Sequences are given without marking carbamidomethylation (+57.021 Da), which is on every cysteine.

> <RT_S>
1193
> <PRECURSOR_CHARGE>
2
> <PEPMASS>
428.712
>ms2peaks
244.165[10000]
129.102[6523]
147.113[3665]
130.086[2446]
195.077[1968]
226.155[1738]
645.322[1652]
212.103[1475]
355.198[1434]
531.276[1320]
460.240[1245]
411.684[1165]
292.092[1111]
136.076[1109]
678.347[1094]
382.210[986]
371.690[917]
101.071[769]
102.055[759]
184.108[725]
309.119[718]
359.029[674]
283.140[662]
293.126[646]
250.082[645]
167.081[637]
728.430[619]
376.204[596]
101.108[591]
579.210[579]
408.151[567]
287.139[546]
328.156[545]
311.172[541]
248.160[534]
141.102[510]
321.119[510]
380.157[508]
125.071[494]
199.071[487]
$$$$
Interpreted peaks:
imm(K) 101.108
imm(E) 102.055
y1-H2O 129.102
y1-NH3 130.086
y1 147.113
a2 184.108
b2-NH3 195.077
b2 212.103
y2-H2O 226.155
y2 244.165
internal PNA 283.140
b3-NH3 309.119
y3-H2O 355.198
y7²⁺ 371.690
b4-NH3 380.157
y4 460.240
y5 531.276
y6 645.322
Possible sequences:
* NPNASEPK (prob. 99%)
Modifications: none
Monoisotopic mass: 855.4086 Da
Bonds covered: 6 of 7
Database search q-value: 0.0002
Taxon: Mus musculus
Order not shown by the fragments: S5-E6

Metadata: The material is from Mus musculus. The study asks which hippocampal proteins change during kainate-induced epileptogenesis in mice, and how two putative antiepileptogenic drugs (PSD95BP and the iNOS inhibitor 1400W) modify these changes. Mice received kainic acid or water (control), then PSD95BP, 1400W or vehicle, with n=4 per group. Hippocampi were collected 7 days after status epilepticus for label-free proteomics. Sample details: strain: C57BL/6J; material: hippocampus; time: 7 days after status epilepticus induction. The peptides come from proteins digested with trypsin. The experiment used Q Exactive as its mass spectrometer.